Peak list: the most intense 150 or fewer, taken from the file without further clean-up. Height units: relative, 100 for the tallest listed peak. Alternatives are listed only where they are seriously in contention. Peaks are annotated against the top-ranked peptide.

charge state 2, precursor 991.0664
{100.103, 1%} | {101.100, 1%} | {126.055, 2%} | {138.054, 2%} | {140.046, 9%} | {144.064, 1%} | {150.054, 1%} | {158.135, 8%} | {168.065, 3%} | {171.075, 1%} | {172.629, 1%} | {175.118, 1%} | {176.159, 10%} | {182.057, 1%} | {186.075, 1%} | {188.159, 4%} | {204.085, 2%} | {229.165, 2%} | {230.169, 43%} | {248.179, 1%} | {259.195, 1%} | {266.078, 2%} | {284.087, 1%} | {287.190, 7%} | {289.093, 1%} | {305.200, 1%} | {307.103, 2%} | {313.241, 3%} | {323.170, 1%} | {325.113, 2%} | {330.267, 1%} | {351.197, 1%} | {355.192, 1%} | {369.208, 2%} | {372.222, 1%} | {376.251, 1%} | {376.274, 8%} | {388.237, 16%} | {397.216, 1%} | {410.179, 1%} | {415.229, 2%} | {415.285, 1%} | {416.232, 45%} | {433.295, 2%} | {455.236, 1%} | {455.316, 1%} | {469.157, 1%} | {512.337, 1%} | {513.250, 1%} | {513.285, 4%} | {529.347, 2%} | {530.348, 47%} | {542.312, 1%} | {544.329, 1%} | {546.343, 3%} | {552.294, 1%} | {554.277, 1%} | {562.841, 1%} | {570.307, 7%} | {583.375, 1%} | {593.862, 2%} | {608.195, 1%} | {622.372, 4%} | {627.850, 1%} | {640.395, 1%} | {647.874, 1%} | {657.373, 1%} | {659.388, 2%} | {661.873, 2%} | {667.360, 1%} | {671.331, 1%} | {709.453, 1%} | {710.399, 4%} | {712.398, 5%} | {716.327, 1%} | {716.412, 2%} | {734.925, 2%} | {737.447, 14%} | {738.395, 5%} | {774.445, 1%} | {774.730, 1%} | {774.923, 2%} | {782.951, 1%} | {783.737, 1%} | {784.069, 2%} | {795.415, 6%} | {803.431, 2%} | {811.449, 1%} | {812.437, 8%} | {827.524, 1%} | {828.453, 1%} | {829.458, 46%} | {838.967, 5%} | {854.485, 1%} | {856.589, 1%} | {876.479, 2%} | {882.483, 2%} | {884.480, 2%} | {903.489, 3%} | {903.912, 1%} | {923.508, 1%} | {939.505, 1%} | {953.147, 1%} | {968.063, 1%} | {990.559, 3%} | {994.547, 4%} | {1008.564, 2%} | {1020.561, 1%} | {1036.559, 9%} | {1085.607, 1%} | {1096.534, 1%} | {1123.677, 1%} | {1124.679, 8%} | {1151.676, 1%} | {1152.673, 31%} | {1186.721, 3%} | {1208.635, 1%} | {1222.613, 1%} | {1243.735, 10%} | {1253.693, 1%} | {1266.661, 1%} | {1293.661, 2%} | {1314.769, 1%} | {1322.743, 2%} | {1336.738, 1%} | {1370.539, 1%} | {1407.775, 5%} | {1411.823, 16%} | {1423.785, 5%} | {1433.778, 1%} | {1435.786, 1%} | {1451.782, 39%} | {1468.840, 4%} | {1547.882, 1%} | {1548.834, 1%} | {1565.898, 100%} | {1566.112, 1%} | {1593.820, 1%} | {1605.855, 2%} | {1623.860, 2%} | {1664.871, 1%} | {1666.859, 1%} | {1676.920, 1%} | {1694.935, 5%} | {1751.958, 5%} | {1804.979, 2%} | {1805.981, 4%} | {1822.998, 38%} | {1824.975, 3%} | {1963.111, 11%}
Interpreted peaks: 376.274 is y1 +K[TMT6plex], 433.295 is y2 +G, 530.348 is y3 +P, 659.388 is y4 +E, 716.412 is y5 +G, 829.458 is y6 +P[Oxidation], 1186.721 is y7 +K[TMT6plex], 593.862 is y7(2+), 1243.735 is y8 +G, 622.372 is y8(2+), 1314.769 is y9 +A, 1411.823 is y10 +P, 1468.840 is y11 +G, 734.925 is y11(2+), 1565.898 is y12 +P, 1694.935 is y13 +E, 287.190 is b1 +[TMT6plex]-G, 416.232 is b2 +E, 513.285 is b3 +P, 570.307 is b4 +G, 667.360 is b5 +P, 738.395 is b6 +A, 795.415 is b7 +G, 1152.673 is b8 +K[TMT6plex], 1322.743 is b10 +P[Oxidation]G, 661.873 is b10(2+), 1451.782 is b11 +E, 1548.834 is b12 +P, 774.923 is b12(2+), 1605.855 is b13 +G, 803.431 is b13(2+), 415.285 is y2-H2O, 512.337 is y3-H2O, 811.449 is y6-H2O, 812.437 is y6-NH3, 1547.882 is y12-H2O, 774.445 is y12-H2O(2+), 1676.920 is y13-H2O, 838.967 is y13-H2O(2+), 552.294 is b4-H2O, 1433.778 is b11-H2O, 259.195 is a1, 388.237 is a2, 542.312 is a4, 710.399 is a6, 1124.679 is a8, 1423.785 is a11, 171.075 is int(P[Oxidation]G), 323.170 is int(PGPA), 583.375 is int(PAGK[TMT6plex]), 657.373 is int(K[TMT6plex]P[Oxidation]GE), 737.447 is int(PGPAGK[TMT6plex]), 230.169 is intact tag
Interpretation: [TMT6plex]-GEPGPAGK[TMT6plex]P[Oxidation]GEPGK[TMT6plex]
Reliability: 0.90
Could also be: -
Molecular formula: C79[13C]12H148N19[15N]3O26 | Mass error: -3.3 ppm | Matched intensity: 71% | Bond coverage: 13 of 13 | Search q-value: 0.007 | Species: Nematostella vectensis | Measured neutral mass: 1980.118 Da | Residues the ladder does not order: none

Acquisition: The specimen is from Nematostella vectensis. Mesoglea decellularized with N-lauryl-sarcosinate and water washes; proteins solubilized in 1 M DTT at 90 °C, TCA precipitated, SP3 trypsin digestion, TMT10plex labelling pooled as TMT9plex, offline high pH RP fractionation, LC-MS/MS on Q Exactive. Experimental condition: material: decellularized mesoglea (extracellular matrix). Peptides were produced with trypsin as the protease. Instrument: Q Exactive.